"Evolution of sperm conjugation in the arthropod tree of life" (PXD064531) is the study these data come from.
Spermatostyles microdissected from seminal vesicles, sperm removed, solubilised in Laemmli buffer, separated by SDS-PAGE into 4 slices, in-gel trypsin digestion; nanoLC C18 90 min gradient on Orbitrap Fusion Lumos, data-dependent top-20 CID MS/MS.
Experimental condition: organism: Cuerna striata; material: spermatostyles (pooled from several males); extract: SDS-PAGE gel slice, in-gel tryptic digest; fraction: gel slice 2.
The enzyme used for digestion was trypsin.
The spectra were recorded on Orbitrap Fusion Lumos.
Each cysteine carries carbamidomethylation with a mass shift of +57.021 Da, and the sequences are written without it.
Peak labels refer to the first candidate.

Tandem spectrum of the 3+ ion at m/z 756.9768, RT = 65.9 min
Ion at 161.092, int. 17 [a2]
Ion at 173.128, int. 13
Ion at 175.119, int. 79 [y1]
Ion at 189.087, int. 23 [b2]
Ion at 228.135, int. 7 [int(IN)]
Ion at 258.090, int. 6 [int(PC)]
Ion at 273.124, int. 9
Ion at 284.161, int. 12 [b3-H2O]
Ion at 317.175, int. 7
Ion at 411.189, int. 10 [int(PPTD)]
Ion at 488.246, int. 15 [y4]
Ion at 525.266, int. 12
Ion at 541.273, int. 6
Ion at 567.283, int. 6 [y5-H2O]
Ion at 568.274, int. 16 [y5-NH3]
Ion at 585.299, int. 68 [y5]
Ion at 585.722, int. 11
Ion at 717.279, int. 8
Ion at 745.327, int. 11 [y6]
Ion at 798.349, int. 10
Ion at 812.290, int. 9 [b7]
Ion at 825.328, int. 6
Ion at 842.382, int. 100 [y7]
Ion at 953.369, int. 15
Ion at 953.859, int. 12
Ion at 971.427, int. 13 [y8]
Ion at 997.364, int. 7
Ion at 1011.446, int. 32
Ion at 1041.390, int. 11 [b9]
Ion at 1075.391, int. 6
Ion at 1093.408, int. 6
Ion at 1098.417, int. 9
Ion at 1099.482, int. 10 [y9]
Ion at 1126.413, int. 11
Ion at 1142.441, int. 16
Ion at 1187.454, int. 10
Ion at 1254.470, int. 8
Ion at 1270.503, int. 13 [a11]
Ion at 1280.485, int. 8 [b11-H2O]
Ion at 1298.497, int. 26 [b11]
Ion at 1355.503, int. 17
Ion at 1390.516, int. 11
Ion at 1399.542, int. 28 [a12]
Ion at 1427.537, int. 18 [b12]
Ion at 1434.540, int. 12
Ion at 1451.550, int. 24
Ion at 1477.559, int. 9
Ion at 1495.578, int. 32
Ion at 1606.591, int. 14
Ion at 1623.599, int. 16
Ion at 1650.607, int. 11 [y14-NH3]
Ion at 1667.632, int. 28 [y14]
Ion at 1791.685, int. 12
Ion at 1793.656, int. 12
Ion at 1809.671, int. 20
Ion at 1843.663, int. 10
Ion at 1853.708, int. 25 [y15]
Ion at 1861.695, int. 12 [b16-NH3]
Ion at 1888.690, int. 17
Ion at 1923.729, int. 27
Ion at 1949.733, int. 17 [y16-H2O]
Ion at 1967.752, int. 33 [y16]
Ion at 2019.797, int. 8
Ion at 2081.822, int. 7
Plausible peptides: {"TSINWGDTQEQEPCPPTDR with a calcium ion in place of two protons (+37.947 Da); the site is not settled": "90%"}
Measured neutral mass: 2267.909 Da